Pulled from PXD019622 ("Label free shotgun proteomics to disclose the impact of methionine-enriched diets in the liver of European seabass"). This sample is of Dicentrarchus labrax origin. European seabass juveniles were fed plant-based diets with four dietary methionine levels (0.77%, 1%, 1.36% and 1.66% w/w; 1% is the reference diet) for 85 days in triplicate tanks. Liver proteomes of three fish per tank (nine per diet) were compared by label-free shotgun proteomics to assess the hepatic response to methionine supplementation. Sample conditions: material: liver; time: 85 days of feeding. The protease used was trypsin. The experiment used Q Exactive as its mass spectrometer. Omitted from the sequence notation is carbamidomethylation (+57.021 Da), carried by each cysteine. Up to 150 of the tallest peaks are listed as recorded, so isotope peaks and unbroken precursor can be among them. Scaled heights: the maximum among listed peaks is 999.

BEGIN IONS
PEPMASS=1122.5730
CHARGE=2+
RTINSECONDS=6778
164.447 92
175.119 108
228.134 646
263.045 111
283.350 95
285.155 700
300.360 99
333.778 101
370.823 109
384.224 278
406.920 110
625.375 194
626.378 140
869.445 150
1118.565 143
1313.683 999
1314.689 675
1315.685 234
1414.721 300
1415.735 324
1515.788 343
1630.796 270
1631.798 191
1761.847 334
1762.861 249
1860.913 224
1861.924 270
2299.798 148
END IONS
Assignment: NLGVVMDTTPVTFEDVTIHR, confident
Molecular formula: C98H158N26O32S
Explained intensity: 87%
Backbone bonds with an ion: 11 of 19
Neutral mass: 2243.131 Da
Residues the ladder does not order: N1-L2, P10-F13, E14-D15, V16-H19
Peak assignments:
y1 +R: 175.12
y5: 625.38
y7 +ED: 869.45
y11: 1313.68
y12 +T: 1414.72
y13 +T: 1515.79
y14 +D: 1630.80
y15 +M: 1761.85
y16 +V: 1860.91
b2 +NL: 228.13
b3 +G: 285.16
b4 +V: 384.22
y5 iso1: 626.38
y11 iso1: 1314.69
y11 iso2: 1315.69
y12 iso1: 1415.74
y14 iso1: 1631.80
y15 iso1: 1762.86
y16 iso1: 1861.92